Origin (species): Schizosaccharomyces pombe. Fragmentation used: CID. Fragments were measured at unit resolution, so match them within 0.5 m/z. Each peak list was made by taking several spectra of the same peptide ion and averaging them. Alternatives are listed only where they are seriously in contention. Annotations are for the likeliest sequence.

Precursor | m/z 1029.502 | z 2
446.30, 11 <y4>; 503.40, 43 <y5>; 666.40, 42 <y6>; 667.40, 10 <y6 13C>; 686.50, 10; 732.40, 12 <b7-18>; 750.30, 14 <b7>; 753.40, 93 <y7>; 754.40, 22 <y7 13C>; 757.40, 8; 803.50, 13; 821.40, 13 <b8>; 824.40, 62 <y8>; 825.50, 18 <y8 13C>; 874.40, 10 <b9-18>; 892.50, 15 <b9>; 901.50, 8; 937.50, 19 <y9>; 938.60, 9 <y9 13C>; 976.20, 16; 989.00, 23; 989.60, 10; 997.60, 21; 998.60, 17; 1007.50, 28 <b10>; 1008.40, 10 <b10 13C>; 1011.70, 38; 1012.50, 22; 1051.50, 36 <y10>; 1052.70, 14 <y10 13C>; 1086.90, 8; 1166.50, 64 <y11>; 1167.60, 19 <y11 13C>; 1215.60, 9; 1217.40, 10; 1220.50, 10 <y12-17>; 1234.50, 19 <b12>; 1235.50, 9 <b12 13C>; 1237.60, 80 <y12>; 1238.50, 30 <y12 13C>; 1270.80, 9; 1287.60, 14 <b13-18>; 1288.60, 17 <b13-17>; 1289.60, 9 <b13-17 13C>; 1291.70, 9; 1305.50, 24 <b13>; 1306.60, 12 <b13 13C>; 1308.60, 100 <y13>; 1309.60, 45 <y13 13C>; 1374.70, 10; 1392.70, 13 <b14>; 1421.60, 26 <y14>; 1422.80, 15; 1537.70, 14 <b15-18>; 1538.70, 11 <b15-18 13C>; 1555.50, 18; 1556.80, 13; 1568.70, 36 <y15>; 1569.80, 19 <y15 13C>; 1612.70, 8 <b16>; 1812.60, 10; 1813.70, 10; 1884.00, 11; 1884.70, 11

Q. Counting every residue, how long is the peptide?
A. Its length is 20 residues.

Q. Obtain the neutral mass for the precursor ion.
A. (m/z − 1.00728) × 2 = 2056.989 Da.

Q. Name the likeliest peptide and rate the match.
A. FADGVM(ox)IAADNLASYGSLAR (near certain, 99%)

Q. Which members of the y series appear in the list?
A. y4, y5, y6, y7, y8, y9, y10, y11, y12, y13, y14 and y15.